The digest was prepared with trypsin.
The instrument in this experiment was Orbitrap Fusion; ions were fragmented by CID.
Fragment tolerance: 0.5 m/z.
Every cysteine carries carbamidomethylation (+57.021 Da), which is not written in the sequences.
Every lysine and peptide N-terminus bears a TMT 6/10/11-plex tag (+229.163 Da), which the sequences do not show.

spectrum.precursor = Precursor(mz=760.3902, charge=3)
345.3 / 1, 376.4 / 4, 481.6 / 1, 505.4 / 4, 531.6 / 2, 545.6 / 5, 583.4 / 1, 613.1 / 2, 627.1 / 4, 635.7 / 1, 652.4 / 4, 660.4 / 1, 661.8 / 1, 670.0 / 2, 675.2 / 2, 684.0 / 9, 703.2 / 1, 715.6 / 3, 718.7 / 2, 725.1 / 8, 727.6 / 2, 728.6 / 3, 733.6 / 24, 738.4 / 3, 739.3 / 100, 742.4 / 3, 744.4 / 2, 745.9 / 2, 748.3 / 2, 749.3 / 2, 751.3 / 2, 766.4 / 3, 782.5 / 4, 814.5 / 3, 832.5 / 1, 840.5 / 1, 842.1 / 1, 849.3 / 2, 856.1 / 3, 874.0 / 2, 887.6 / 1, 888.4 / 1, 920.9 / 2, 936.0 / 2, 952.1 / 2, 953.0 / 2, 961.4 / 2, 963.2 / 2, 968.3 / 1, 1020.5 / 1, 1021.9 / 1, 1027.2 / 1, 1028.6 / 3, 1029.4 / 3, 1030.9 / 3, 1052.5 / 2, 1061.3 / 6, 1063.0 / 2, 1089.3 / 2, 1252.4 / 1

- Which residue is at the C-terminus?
  K, that is, lysine.

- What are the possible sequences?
  DRVPTYQYNM[Oxidation]NFEK
Confidence in the match: very strong

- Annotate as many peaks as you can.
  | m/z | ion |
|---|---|
| 376.4 | y1+ |
| 505.4 | y2+ |
| 545.6 | b7++ |
| 627.1 | b8++ |
| 652.4 | y3+ |
| 684.0 | b9++ |
| 766.4 | y4+ |
| 814.5 | b11++ |
| 961.4 | b6+ |

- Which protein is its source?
  Caspase-7 (CASP7, P55210), residues 53 to 66.